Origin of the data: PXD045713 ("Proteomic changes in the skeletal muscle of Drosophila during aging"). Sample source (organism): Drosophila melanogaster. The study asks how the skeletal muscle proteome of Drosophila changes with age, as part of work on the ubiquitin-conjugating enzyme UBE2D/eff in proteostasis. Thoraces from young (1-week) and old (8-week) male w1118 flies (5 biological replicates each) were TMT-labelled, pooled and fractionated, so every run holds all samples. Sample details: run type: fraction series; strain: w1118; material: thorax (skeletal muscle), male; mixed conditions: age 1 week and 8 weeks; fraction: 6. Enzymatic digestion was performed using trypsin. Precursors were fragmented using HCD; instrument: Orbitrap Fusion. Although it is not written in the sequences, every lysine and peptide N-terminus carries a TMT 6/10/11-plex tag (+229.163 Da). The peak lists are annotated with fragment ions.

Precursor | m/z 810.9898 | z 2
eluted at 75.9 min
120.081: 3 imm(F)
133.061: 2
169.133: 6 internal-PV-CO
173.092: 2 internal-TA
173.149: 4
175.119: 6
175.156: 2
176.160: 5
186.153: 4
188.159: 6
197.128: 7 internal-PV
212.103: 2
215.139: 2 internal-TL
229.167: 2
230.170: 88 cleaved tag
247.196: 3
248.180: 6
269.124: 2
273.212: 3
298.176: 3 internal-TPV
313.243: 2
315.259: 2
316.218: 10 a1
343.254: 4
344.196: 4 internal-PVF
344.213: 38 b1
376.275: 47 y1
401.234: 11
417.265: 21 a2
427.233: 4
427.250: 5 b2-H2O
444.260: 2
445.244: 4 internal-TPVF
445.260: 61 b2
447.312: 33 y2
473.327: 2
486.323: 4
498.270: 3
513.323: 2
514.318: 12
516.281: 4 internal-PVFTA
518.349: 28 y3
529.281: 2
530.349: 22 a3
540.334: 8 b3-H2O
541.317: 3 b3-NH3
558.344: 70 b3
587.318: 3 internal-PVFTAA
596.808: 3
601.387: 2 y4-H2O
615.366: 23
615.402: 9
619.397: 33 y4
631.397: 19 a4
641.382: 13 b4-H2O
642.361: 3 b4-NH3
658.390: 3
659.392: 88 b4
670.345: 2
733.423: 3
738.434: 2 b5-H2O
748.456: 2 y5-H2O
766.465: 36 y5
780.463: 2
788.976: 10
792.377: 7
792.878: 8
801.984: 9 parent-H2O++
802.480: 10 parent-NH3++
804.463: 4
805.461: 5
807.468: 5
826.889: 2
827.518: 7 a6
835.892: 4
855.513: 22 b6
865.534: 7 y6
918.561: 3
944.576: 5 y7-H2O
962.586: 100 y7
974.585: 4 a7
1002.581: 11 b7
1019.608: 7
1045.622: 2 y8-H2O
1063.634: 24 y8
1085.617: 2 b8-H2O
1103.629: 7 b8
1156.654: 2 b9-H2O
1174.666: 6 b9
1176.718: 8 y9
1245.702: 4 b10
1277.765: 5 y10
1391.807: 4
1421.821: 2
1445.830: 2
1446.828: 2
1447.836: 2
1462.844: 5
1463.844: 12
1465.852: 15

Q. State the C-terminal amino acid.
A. Lysine (K).

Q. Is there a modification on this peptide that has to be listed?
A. No, nothing to report.

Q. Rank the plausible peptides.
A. NTLTPVFTAAK (very strong, 99%)

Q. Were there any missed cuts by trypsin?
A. The peptide contains none.